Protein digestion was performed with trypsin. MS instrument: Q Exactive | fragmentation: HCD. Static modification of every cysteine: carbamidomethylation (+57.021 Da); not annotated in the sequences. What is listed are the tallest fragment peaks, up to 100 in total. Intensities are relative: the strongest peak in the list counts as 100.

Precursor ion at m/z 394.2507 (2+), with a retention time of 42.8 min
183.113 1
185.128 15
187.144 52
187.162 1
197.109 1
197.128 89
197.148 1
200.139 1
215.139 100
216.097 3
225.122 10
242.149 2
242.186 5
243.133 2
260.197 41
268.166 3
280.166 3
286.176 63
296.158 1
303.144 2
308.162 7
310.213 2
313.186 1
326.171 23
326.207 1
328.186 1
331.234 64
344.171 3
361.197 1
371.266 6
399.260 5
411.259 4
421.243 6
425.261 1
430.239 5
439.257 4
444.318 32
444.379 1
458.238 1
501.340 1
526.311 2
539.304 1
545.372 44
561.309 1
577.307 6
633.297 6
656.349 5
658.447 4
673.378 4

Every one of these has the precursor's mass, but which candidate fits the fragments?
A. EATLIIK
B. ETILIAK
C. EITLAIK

C.

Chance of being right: 0.99
Peaks accounted for: internal LA at 185.13; a2 at 215.14; b2-18 at 225.12; y2-18 at 242.19; b2 at 243.13; y2 at 260.20; internal TLA-18 at 268.17; internal TLA at 286.18; b3-18 at 326.17; y3 at 331.23; internal ITLA at 399.26; b4-18 at 439.26; y4 at 444.32; y6 at 658.45